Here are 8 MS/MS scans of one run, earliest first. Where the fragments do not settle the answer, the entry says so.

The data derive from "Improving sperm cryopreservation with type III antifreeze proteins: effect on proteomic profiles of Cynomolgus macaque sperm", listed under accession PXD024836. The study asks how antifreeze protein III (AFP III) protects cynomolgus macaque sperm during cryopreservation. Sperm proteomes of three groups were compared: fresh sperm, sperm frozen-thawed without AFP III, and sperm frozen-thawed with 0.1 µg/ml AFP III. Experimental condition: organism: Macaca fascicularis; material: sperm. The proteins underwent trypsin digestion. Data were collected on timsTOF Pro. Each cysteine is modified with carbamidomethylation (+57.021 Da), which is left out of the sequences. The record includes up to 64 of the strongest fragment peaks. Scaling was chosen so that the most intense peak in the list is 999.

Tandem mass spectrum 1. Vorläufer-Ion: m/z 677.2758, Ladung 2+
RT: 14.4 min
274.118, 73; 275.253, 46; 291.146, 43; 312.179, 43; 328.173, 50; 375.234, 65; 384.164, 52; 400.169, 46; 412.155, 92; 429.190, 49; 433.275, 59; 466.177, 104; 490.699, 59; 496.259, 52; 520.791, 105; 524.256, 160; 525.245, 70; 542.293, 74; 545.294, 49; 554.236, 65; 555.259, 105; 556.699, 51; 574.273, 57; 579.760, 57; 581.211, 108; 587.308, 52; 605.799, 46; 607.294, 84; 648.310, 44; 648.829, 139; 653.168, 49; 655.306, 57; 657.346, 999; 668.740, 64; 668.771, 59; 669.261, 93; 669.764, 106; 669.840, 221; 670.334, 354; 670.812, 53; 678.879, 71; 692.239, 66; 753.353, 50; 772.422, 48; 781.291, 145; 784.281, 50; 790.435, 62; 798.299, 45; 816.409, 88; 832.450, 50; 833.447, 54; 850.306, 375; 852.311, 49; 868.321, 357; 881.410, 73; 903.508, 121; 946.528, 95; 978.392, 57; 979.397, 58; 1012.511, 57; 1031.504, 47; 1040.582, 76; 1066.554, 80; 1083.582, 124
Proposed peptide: no confident match

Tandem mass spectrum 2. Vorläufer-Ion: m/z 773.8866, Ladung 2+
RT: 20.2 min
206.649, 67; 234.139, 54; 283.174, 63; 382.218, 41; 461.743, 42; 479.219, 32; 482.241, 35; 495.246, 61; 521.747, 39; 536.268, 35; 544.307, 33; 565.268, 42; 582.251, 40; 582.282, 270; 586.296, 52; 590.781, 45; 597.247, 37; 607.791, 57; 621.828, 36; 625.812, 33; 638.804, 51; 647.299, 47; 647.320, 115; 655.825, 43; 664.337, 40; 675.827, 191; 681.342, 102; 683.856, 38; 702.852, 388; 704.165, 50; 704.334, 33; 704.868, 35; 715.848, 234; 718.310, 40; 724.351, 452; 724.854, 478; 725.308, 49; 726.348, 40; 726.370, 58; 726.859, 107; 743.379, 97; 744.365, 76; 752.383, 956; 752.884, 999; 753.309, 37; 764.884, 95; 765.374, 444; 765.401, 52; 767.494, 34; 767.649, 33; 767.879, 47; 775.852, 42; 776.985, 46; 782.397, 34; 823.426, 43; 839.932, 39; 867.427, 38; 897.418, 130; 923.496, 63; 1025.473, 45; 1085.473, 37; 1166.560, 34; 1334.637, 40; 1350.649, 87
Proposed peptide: none found

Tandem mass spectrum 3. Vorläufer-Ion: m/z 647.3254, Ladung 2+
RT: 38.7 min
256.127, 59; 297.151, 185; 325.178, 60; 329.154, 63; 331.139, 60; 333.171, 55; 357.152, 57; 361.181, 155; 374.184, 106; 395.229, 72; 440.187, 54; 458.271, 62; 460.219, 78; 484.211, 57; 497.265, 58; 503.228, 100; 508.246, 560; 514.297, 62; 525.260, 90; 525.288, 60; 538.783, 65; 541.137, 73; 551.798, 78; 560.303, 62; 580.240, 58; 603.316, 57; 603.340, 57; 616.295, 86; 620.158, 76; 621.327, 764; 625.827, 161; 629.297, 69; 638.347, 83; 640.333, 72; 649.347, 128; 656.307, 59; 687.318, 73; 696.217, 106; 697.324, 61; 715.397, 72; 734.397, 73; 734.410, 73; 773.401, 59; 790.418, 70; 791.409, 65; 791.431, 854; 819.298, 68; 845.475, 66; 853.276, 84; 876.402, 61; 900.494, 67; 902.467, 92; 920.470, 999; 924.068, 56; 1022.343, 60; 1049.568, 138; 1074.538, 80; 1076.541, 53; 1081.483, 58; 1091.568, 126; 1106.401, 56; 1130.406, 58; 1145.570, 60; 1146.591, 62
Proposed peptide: MAK[Carbamyl]EGLLFEGR (confidence 0.90)
PTMs: carbamylation on K3; Calculated monoisotopic mass: 1292.6547 Da; Share of listed intensity explained: 53%; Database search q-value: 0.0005
Peak annotations:
y3: 361.181
y4: 508.246
y5: 621.327
y6: 734.410
y7: 791.431
y8: 920.470
y9: 1091.568
b3: 374.184
b4: 503.228
y5-H2O: 603.316
y8-H2O: 902.467
y9-NH3: 1074.538
y10-NH3: 1145.570
b3-NH3: 357.152
b6-NH3: 656.307

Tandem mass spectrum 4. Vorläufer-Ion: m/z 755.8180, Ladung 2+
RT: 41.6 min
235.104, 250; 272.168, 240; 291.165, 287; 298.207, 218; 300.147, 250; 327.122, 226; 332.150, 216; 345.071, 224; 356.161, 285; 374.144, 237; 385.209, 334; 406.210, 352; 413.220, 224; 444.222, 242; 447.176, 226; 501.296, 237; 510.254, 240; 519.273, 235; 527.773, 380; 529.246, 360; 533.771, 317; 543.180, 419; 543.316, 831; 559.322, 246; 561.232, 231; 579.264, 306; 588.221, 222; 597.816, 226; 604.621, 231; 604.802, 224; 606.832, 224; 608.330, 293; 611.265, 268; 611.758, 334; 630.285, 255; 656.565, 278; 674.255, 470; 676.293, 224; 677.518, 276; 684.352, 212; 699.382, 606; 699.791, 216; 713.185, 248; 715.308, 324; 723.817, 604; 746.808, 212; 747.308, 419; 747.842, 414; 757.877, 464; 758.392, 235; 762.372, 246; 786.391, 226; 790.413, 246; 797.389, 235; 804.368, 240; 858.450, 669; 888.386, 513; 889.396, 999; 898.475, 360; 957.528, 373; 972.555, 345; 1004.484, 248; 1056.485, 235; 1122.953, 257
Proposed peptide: ASMM[Oxidation]SVTLSCDHR (confidence 0.35); alternatively none of these (confidence 0.65)
Peak annotations:
y5: 674.255
y7: 888.386
y10^2: 611.265
y9-H2O: 1056.485
y9-NH3^2: 529.246
precursor-H2O^2: 746.808
precursor-NH3^2: 747.308

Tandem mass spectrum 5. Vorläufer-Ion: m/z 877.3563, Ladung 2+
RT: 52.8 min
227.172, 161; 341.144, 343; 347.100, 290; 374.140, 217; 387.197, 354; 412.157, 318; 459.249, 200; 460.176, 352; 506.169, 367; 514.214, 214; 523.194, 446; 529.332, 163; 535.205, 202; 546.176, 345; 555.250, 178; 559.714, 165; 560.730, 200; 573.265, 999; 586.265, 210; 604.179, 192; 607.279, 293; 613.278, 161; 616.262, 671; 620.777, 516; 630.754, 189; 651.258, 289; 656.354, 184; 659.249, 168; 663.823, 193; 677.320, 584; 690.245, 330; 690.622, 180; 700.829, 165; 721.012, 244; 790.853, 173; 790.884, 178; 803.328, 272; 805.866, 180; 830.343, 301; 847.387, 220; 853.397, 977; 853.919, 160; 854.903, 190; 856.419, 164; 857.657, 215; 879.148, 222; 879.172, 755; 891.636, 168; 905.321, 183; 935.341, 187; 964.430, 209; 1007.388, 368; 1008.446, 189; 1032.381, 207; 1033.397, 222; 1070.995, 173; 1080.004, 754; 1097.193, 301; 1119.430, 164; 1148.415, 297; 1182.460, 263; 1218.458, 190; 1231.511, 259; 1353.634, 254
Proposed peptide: ILCADPCCQICNVM (confidence 0.85); alternatively none of these (confidence 0.15)
PTMs: only the fixed ones; Calculated monoisotopic mass: 1752.7126 Da; Share of listed intensity explained: 17%; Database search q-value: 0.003; Peptide ends: one end was not made by the enzyme
Peak annotations:
y4: 523.194
b2: 227.172
b3: 387.197
b5: 573.265
b7: 830.343
b10: 1231.511
y4-NH3: 506.169
b5-H2O: 555.250

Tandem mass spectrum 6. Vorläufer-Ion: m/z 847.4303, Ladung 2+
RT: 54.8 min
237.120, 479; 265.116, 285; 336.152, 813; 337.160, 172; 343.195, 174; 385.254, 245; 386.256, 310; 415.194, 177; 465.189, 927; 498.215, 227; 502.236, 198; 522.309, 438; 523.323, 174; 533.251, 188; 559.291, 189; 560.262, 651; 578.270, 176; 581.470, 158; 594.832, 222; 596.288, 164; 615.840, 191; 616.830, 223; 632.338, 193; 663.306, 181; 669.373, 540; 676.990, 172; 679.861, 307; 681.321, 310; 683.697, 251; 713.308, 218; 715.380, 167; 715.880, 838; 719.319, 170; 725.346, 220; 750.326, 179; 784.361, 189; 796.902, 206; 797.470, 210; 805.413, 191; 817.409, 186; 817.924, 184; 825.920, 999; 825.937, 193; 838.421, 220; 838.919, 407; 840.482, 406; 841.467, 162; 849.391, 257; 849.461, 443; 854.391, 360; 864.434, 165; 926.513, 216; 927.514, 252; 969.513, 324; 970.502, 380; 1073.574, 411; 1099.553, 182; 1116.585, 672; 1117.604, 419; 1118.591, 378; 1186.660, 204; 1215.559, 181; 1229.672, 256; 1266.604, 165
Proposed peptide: TYAEIFEK[Carbamyl]FHPIR (confidence 0.90)
PTMs: carbamylation on K8; Calculated monoisotopic mass: 1692.8624 Da; Share of listed intensity explained: 43%; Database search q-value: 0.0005
Peak annotations:
y3: 385.254
y4: 522.309
y5: 669.373
y6: 840.482
y7: 969.513
y8: 1116.585
y9: 1229.672
y10^2: 679.861
y11^2: 715.380
y12^2: 796.902
b2: 265.116
b3: 336.152
b4: 465.189
b6: 725.346
b7: 854.391
y8-NH3: 1099.553
b5-H2O: 560.262
b9-NH3^2: 578.270
a2: 237.120
precursor-H2O^2: 838.421
precursor-NH3^2: 838.919

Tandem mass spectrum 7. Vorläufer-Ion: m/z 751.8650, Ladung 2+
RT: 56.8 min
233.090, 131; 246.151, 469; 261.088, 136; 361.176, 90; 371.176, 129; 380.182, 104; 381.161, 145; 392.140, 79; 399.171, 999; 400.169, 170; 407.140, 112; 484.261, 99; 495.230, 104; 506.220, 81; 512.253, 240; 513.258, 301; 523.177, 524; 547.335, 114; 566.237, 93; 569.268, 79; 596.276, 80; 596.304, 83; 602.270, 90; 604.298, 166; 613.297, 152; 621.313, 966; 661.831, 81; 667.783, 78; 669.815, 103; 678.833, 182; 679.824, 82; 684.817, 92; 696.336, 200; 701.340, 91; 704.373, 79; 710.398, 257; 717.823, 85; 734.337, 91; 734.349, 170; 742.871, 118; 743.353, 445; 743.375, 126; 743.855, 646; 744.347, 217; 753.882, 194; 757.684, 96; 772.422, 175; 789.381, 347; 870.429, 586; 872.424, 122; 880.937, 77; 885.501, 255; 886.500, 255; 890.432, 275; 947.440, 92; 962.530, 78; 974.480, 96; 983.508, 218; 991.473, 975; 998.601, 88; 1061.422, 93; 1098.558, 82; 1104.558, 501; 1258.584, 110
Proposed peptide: FNHLTTWLEDAR (confidence 0.90)
PTMs: none; Calculated monoisotopic mass: 1501.7314 Da; Share of listed intensity explained: 54%; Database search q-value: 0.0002; Peptide ends: one end was not made by the enzyme
Peak annotations:
y2: 246.151
y3: 361.176
y6: 789.381
y7: 890.432
y8: 991.473
y9: 1104.558
y10^2: 621.313
b3: 399.171
b4: 512.253
b5: 613.297
y7-H2O: 872.424
y11-NH3^2: 669.815
b3-H2O: 381.161
b4-NH3: 495.230
b5-NH3: 596.276
b6-H2O: 696.336
a3: 371.176
a4: 484.261
precursor-H2O^2: 742.871
precursor-NH3^2: 743.353
precursor-H2O^2 iso1: 743.375
precursor-NH3^2 iso1: 743.855

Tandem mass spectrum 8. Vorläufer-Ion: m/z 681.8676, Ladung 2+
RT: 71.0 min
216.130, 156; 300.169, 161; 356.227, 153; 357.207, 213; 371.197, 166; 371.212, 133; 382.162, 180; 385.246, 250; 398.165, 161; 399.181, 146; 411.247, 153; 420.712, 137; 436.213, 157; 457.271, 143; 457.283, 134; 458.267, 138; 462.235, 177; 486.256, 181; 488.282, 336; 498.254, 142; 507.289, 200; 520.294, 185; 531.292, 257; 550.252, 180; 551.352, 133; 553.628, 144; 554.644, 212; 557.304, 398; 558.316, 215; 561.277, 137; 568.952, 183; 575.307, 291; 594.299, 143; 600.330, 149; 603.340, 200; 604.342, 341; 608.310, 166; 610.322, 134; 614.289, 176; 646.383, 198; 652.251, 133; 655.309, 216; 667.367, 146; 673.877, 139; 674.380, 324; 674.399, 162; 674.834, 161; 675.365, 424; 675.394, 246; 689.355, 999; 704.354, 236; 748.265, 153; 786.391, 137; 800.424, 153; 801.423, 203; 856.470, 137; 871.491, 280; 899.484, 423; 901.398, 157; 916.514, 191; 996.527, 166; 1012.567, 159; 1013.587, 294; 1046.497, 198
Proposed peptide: LVSGVFAPQIFAN (confidence 0.70); alternatively none of these (confidence 0.30)
Peak annotations:
y6: 689.355
b4: 357.207
b6: 603.340
b7: 674.380
b9: 899.484
b10: 1012.567
a7: 646.383
a9: 871.491